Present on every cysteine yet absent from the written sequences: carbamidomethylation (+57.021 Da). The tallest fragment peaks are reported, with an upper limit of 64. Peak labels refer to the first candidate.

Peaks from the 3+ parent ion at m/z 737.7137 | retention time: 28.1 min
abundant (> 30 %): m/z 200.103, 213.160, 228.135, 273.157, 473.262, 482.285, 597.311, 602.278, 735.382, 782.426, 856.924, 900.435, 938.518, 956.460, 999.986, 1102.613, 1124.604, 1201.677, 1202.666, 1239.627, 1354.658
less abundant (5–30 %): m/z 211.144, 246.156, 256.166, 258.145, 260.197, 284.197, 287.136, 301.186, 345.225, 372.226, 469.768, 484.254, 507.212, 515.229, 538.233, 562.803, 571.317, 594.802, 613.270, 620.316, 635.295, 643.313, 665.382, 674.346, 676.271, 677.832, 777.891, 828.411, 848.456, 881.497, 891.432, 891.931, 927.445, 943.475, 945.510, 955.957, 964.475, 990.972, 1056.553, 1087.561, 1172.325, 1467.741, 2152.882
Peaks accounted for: 246.156 y2 | 345.225 y3 | 482.285 y4 | 597.311 y5 | 782.426 y7 | 881.497 y8 | 938.518 y9 | 469.768 y9^2 | 1124.604 y10 | 562.803 y10^2 | 1239.627 y11 | 620.316 y11^2 | 1354.658 y12 | 677.832 y12^2 | 1467.741 y13 | 777.891 y14^2 | 828.411 y15^2 | 856.924 y16^2 | 900.435 y17^2 | 964.475 y18^2 | 643.313 y18^3 | 999.986 y19^2 | 213.160 b2 | 284.197 b3 | 891.432 y17-H2O^2 | 891.931 y17-NH3^2 | 955.957 y18-NH3^2 | 200.103 internal-AQ | 287.136 internal-AQS | 956.460 y18-NH3^2 iso1
Possible peptides:
* VIAQSGTSIDDWGVGKDHVAR, probability 0.99
Mods: none
Formula: C95H151N29O32
Precursor error: +5.1 ppm
Matched intensity: 60%
Cleavages seen: 17 of 20
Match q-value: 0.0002
Source protein: Carboxylic ester hydrolase (LOC113510374, A0ABM3MJ07)
Residues: 235-255

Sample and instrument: The biological source of the sample is Galleria mellonella. Sample details: material: saliva; time: larva; medium: beeswax. The enzyme used for digestion was trypsin. Instrument of acquisition: Q Exactive HF.